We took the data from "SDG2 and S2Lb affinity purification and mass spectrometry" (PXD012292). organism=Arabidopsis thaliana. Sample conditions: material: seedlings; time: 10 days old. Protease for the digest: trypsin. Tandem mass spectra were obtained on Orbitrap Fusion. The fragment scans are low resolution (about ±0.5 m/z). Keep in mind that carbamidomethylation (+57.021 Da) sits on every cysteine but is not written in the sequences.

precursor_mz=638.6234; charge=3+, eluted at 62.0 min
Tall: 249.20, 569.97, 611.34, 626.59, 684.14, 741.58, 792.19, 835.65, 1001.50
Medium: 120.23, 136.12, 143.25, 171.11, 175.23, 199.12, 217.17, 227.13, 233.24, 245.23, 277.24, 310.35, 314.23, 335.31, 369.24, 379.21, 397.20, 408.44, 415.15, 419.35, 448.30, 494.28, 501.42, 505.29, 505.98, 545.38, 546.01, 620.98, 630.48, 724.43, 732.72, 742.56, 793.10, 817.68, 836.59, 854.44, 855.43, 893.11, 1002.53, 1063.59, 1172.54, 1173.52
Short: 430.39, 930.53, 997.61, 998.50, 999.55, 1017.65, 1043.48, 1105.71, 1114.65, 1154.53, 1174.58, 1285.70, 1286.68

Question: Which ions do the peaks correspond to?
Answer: 136.12 Y immonium | 175.23 y1 | 217.17 a2 or b4++ | 227.13 b2-H2O | 245.23 b2 | 314.23 b3-H2O | 335.31 y2 | 415.15 b4-H2O | 448.30 y3 | 505.29 y7++ | 569.97 y8++ | 611.34 y4 | 626.59 y9++ | 684.14 y10++ | 724.43 y5 | 741.58 y11++ | 792.19 y12++ | 835.65 y13++ | 893.11 y14++ | 1043.48 b9-H2O | 1172.54 b10-H2O | 1173.52 b10-H2O M+1 | 1285.70 b11-H2O | 1286.68 b11-H2O M+1

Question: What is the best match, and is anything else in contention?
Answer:
1) EDSTDDIERELYICR, probability 99%